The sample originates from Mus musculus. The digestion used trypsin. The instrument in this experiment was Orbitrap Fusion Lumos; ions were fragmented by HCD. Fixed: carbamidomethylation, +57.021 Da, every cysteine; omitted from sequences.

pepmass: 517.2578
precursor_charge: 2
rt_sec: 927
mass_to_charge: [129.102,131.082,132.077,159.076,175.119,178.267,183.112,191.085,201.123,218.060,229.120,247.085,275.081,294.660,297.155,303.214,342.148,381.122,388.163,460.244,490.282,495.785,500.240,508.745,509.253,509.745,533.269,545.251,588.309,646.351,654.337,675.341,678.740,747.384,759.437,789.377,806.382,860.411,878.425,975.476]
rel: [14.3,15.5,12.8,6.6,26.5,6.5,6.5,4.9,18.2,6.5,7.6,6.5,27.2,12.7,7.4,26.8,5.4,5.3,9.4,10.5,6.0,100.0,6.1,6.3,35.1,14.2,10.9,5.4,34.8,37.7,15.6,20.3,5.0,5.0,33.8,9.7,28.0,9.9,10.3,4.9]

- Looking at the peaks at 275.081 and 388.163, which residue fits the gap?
  The residue matching the gap of 113.082 is leucine or isoleucine (L/I), residue mass 113.084.

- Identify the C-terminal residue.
  Arginine (R)

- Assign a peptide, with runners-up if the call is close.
  NCILDDKR
Conf.: 0.99

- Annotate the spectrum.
  y1 (175.119), a2 (247.085), b2 (275.081), y2 (303.214), b3 (388.163), parent-NH3++ (508.745), y4 (533.269), y5 (646.351), y6 (759.437)
Probable co-eluting peptide: RMQEMIAR [z=2] - y4 (490.282), b4 (545.251), y6 (747.384), b6 (789.377), b7 (860.411), y7 (878.425)